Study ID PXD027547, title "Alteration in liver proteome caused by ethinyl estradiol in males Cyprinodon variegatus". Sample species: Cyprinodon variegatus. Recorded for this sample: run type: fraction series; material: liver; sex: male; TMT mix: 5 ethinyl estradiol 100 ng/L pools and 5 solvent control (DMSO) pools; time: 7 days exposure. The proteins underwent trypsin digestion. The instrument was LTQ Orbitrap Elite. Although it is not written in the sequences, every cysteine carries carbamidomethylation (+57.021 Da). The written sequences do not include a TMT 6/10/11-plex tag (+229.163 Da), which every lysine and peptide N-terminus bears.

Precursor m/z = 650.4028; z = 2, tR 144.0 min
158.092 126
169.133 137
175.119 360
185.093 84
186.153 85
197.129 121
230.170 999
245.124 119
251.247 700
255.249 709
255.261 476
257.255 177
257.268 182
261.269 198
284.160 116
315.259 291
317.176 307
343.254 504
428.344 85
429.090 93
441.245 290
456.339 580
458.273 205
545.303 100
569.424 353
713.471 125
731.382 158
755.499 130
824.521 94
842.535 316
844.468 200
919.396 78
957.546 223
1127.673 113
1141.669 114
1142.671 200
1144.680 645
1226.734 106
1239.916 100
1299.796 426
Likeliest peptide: LIIWSPVSR, probability 99%
Elemental formula: C59[13C]4H103N14[15N]O14 | Error: -0.2 ppm | Intensity explained: 54% | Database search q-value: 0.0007 | Protein's organism: Cyprinodon variegatus | Observed mass: 1298.791 Da
Fragment matches:
158.092 126 y1-NH3
169.133 137 ?
175.119 360 y1
185.093 84 ?
186.153 85 ?
197.129 121 ?
230.170 999 whole tag
245.124 119 y2-NH3
251.247 700 ?
255.249 709 ?
255.261 476 ?
257.255 177 ?
257.268 182 ?
261.269 198 ?
284.160 116 internal SPV
315.259 291 a1
317.176 307 ?
343.254 504 b1
428.344 85 a2
429.090 93 ?
441.245 290 y4-NH3
456.339 580 b2
458.273 205 y4
545.303 100 y5
569.424 353 b3
713.471 125 ?
731.382 158 y6
755.499 130 b4
824.521 94 b5-H2O
842.535 316 b5
844.468 200 y7
919.396 78 ?
957.546 223 y8
1127.673 113 ?
1141.669 114 ?
1142.671 200 ?
1144.680 645 ?
1226.734 106 ?
1239.916 100 ?
1299.796 426 p